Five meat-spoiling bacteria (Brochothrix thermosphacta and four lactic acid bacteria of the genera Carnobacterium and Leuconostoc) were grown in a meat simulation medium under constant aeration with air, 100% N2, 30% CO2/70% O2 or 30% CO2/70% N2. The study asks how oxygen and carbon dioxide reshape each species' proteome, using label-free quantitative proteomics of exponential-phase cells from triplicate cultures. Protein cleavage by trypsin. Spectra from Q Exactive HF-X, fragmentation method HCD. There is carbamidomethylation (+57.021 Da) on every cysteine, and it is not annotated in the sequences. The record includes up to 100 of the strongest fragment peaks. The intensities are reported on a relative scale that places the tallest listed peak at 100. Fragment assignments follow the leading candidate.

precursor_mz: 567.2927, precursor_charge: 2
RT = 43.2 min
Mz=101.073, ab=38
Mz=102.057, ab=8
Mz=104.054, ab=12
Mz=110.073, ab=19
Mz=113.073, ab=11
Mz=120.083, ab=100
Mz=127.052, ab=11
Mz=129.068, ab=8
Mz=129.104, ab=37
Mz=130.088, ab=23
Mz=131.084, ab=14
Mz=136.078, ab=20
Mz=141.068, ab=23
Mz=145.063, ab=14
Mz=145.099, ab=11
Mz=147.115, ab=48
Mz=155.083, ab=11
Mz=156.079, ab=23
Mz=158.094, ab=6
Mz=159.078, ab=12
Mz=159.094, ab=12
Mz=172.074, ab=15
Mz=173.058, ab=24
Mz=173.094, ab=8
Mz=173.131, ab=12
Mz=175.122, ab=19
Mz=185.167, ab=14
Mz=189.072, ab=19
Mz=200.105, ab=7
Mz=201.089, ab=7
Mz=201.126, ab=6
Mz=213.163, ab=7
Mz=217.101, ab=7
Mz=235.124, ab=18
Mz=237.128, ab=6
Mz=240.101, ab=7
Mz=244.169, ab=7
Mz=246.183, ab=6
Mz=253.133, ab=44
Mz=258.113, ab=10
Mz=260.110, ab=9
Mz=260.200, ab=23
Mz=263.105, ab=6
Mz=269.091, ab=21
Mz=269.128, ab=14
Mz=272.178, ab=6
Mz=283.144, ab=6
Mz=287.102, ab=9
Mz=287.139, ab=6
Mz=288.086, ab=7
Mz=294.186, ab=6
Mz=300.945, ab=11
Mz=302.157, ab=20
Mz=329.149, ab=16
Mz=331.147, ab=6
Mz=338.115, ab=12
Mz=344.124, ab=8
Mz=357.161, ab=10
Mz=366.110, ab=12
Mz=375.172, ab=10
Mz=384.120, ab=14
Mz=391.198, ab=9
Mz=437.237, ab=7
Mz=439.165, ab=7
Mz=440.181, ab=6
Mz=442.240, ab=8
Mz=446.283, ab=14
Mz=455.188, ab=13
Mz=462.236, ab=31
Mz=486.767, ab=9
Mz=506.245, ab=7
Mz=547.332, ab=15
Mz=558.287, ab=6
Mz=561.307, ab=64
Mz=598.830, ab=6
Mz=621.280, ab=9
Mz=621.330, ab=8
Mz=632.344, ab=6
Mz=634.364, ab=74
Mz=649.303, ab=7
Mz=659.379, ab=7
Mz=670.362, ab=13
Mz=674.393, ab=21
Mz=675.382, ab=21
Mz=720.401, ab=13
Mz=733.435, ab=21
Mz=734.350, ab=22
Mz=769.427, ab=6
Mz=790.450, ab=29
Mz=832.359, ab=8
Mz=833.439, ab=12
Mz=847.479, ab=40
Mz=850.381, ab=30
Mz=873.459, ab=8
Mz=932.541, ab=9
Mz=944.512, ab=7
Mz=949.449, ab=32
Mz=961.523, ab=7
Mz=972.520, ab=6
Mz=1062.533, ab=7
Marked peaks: 147.12 -> y(1) +K, 260.20 -> y(2) +I, 446.28 -> y(3) +W, 547.33 -> y(4) +T, 634.36 -> y(5) +S, 733.44 -> y(6) +V, 790.45 -> y(7) +G, 847.48 -> y(8) +G, 961.52 -> y(9) +N, 173.06 -> b(2) +DG, 287.10 -> b(3) +N, 344.12 -> b(4) +G, 129.10 -> y(1)-H2O, 130.09 -> y(1)-NH3, 269.09 -> b(3)-H2O, 384.12 -> b(5)-NH3, 145.06 -> a(2), 558.29 -> precursor-H2O²⁺, 357.16 -> int(STW-H2O), 375.17 -> int(STW), 159.09 -> imm(W)
Matches:
* DGNGGVSTWIK - confident, 99%
Molecular formula: C49H76N14O17 | Cleavages seen: 9 of 10 | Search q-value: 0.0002